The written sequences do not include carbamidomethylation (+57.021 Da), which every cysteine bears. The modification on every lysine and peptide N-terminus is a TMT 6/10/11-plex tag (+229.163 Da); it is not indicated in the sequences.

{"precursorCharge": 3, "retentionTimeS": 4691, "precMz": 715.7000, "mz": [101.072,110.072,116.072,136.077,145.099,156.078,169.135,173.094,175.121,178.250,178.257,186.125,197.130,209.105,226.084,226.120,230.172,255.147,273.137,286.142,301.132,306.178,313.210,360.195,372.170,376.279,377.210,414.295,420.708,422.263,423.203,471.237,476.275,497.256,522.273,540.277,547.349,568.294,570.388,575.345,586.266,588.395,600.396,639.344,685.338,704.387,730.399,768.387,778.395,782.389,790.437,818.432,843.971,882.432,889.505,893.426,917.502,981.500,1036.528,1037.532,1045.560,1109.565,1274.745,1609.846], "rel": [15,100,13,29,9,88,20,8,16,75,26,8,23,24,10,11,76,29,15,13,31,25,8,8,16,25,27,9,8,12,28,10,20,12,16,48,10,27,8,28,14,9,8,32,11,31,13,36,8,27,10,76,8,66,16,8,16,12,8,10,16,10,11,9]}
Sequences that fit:
* M[+15.9949]YVENVQPVYHAVDVH [0.99]
PTMs: oxidation on M1
Formula: C94[13C]4H146N23[15N]O28S
Monoisotopic mass: 2144.0564 Da
Precursor error: +10.2 ppm
Explained intensity: 64%
Species: Desulfitobacterium hafniense
Termini: one end was not made by the enzyme
Stretches of unproven order: P8-V9, Y10-D14
Ions assigned: 156.078 [y1 +H], 255.147 [y2 +V], 420.708 [y7 2+], 1036.528 [y9 +PV], 377.210 [b1 +M[+15.9949]], 540.277 [b2 +Y], 639.344 [b3 +V], 768.387 [b4 +E], 882.432 [b5 +N], 981.500 [b6 +V], 1109.565 [b7 +Q], 226.120 [y4-H2O 2+], 522.273 [y5-H2O], 476.275 [b2-CH4SO], 575.345 [b3-CH4SO], 704.387 [b4-CH4SO], 818.432 [b5-CH4SO], 917.502 [b6-CH4SO], 1045.560 [b7-CH4SO], 286.142 [internal AVD], 360.195 [internal PVY], 372.170 [internal YHA], 423.203 [internal HAVD], 471.237 [internal VYHA], 497.256 [internal PVYH], 568.294 [internal PVYHA], 101.072 [immonium Q], 110.072 [immonium H], 136.077 [immonium Y], 230.172 [whole tag], 1037.532 [y9 isotope]

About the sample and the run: Species: Desulfitobacterium hafniense DCB-2. Sample conditions: strain: DCB-2; material: cells; extract: OFF-Gel peptide fraction; fraction: 05. The enzyme used for digestion was trypsin. Instrument: Orbitrap Fusion Lumos, HCD.